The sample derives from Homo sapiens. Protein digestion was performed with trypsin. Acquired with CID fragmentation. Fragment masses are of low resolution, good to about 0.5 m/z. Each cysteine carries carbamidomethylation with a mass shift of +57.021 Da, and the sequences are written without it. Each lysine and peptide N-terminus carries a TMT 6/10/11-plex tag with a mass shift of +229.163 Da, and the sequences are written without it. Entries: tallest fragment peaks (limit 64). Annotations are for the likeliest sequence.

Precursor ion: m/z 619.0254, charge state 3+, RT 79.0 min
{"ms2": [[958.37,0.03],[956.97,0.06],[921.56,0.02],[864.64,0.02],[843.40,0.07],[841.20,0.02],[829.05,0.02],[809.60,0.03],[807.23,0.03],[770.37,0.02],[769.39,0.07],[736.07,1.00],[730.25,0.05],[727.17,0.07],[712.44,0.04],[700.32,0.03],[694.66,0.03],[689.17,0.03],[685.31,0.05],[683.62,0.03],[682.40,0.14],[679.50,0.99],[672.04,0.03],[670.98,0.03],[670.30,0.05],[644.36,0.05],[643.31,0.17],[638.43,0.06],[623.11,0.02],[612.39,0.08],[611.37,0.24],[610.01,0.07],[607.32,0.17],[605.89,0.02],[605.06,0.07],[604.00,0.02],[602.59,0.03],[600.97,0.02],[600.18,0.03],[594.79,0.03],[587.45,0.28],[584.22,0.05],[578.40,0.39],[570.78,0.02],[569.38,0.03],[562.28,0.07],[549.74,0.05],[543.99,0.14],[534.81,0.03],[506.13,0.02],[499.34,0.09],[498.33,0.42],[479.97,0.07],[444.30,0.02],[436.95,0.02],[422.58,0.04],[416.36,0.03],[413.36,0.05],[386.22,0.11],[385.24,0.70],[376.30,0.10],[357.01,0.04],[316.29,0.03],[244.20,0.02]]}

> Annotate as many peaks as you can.
y3+ +PLR 385.24
y4+ +L 498.33
y5+ +L 611.37
y6+ +A 682.40
y7+ +S 769.39
y11++ 607.32
b4+ 643.31
b5+ +S 730.25
b6+ +L 843.40
b7+ +D 958.37
b8++ +Q 543.99
b9++ +S 587.45
b11++ +AL 679.50
b12++ +L 736.07
y7-H2O++ 376.30
b9-H2O++ 578.40
y3+ isotope 386.22
y4+ isotope 499.34
y5+ isotope 612.39
b4+ isotope 644.36
y7+ isotope 770.37

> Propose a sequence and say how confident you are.
WAGVSLDQSALLPLR [confident]

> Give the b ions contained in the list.
b4, b5, b6, b7, b8, b9, b11 and b12.

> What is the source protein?
Adenylate cyclase type 9 (ADCY9, O60503), residues 702 to 716.

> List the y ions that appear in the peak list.
y3, y4, y5, y6, y7 and y11.

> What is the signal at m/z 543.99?
Peak m/z 543.99 -> b8++: the first 8 residues (WAGVSLDQ), charge 2+.